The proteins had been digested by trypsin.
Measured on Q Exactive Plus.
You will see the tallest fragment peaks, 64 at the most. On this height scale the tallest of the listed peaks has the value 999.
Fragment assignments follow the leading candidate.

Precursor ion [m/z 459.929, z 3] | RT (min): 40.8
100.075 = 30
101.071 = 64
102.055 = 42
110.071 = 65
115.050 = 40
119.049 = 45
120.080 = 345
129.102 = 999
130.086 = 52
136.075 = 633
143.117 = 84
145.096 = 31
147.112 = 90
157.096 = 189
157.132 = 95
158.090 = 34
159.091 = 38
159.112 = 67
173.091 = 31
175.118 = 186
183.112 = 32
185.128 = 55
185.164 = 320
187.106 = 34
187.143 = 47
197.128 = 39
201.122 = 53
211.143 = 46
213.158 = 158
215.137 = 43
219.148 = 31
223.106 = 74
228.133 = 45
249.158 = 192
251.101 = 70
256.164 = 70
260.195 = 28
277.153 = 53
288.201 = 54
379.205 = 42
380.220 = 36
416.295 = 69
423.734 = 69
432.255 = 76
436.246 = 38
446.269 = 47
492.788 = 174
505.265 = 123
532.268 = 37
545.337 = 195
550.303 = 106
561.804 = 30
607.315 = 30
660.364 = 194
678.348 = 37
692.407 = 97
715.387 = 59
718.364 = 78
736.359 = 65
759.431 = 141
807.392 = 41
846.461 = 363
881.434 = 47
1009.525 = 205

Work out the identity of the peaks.
147.112 [y1] | 416.295 [y3] | 545.337 [y4] | 660.364 [y5] | 759.431 [y6] | 380.220 [y6^2] | 846.461 [y7] | 423.734 [y7^2] | 1009.525 [y8] | 505.265 [y8^2] | 561.804 [y9^2] | 157.096 [b2] | 256.164 [b3] | 130.086 [y1-NH3] | 129.102 [a2] | 159.112 [internal SV-CO] | 185.164 [internal VL-CO] | 187.106 [internal SV] | 213.158 [internal VL] | 223.106 [internal YS-CO] | 249.158 [internal LY-CO] | 251.101 [internal YS] | 277.153 [internal LY] | 102.055 [immonium E] | 136.075 [immonium Y]

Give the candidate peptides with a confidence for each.
* GVVLYSVDELRK - 99%

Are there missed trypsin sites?
Yes, 1: after R11.